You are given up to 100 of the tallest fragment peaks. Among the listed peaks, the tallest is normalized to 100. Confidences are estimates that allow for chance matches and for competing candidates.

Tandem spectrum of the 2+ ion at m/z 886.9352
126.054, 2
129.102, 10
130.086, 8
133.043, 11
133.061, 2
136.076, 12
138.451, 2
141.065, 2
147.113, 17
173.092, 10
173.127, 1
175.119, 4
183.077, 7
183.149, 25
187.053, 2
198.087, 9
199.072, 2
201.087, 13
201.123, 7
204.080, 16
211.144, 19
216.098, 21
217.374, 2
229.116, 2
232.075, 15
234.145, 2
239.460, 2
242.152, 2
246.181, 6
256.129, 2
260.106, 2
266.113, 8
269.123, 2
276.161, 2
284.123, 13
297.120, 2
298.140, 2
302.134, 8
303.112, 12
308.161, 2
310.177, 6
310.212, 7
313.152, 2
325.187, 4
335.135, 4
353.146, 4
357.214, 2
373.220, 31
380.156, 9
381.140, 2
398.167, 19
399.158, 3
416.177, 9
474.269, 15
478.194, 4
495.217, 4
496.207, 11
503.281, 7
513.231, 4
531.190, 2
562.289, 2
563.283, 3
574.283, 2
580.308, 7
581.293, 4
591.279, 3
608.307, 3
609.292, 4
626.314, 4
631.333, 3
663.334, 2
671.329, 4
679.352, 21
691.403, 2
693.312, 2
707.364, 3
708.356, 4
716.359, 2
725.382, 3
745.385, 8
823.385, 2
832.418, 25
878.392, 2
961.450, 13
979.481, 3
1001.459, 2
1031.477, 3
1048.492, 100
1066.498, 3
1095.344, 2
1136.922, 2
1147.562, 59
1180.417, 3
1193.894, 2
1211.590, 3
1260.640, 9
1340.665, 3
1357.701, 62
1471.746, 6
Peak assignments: 147.11 -> y1; 246.18 -> y2; 503.28 -> y4; 745.39 -> y6; 832.42 -> y7; 961.45 -> y8; 1048.49 -> y9; 1147.56 -> y10; 574.28 -> y10++; 1260.64 -> y11; 1357.70 -> y12; 679.35 -> y12++; 1471.75 -> y13; 201.09 -> b2; 302.13 -> b3; 416.18 -> b4; 513.23 -> b5; 626.31 -> b6; 725.38 -> b7; 129.10 -> y1-H2O; 130.09 -> y1-NH3; 357.21 -> y3-H2O; 1340.67 -> y12-NH3; 183.08 -> b2-H2O; 284.12 -> b3-H2O; 398.17 -> b4-H2O; 495.22 -> b5-H2O; 496.21 -> b5-NH3; 608.31 -> b6-H2O; 609.29 -> b6-NH3; 708.36 -> b7-NH3; 173.09 -> a2; 183.15 -> int. PI-CO; 198.09 -> int. TN-H2O; 201.12 -> int. EV-CO; 211.14 -> int. PI; 216.10 -> int. TN; 229.12 -> int. EV; 310.21 -> int. PIV; 313.15 -> int. TNP; 325.19 -> int. NPI
Leading candidate: EATNPIVSESNQQEVK (prob. 99%)
Theoretical neutral mass: 1771.8588 Da
Matched intensity: 69%
Bond coverage: 12 of 15
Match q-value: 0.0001
Protein match: Uncharacterized protein (GL50803_0038275, A8BX46)
Residues the ladder does not order: E1-A2, N11-Q12, Q13-E14

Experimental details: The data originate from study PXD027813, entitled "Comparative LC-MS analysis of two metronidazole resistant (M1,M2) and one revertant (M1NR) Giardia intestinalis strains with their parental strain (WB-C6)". The sample was obtained from Giardia lamblia ATCC 50803. Proteins were subjected to digestion with trypsin. The peptide ions were fragmented by HCD; the mass spectrometer was Q Exactive Plus.